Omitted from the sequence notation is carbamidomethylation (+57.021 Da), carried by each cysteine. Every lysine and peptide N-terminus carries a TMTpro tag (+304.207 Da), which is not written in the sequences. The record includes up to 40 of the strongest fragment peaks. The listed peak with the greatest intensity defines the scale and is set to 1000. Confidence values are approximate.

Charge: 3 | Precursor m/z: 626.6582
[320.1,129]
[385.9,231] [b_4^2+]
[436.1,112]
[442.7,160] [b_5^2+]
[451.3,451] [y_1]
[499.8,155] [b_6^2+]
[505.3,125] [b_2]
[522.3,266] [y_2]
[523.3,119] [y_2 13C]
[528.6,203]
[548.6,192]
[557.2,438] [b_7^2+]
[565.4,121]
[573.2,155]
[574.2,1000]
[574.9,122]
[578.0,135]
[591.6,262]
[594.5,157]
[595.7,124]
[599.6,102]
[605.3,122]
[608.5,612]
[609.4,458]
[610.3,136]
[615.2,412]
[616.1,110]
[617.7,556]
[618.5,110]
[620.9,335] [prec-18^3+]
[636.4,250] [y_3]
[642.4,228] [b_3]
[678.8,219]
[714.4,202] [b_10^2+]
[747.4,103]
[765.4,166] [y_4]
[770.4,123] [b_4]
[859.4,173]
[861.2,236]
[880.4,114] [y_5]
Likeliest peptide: AEHQNNDENAK (prob. 99%)
Mods: only the fixed ones
Error: +0.2 ppm
Intensity explained: 36%
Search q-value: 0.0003
From protein: Zinc finger protein Rlf (RLF, Q13129)
Position in protein: 694-704

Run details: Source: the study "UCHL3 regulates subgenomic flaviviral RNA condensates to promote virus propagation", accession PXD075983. Sample origin: Homo sapiens. The proteins were cleaved with trypsin. Spectra were recorded on Q Exactive HF using CID fragmentation. MS2 resolution: low (0.5 m/z tolerance).